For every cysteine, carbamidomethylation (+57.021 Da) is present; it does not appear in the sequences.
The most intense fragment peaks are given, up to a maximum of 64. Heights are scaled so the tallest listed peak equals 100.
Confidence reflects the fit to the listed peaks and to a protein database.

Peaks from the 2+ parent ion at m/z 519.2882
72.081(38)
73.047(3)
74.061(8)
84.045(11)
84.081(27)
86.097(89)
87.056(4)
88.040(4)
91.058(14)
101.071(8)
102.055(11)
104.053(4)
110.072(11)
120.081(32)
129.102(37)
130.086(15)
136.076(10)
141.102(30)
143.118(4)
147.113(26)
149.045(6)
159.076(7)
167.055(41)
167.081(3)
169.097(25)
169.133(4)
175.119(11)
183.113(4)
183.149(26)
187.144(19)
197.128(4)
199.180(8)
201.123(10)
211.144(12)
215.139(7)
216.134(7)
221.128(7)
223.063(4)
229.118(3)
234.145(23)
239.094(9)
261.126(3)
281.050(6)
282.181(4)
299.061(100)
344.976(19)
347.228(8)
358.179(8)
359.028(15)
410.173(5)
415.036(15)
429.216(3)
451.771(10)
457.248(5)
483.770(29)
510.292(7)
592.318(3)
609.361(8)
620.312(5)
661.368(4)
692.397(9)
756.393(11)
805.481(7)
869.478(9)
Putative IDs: {"APLM(+15.99)VYISK": "99%"}
PTMs: oxidation on M4; Precursor error: -0.8 ppm; Cleavages seen: 8 of 8; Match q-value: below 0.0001; Precursor neutral mass: 1036.562 Da; Order not shown by the fragments: none
Identified fragments: 147.113 y1; 234.145 y2; 347.228 y3; 510.292 y4; 609.361 y5; 756.393 y6; 869.478 y7; 483.770 y8^2+; 169.097 b2; 282.181 b3; 429.216 b4; 129.102 y1-H2O; 130.086 y1-NH3; 216.134 y2-H2O; 692.397 y6-CH4SO; 805.481 y7-CH4SO; 451.771 y8-CH4SO^2+; 141.102 a2; 358.179 int PLM(+15.99); 410.173 int M(+15.99)VY; 457.248 int PLM(+15.99)V; 620.312 int PLM(+15.99)VY; 72.081 imm(V); 84.081 imm(K-NH3); 86.097 imm(L/I); 104.053 imm(M); 136.076 imm(Y)

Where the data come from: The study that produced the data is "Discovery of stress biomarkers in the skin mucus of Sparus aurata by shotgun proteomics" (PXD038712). Sample origin: Sparus aurata. Recorded for this sample: material: skin mucus; treatment: repeated net-handling. Proteolysis: trypsin. Source instrument: Q Exactive.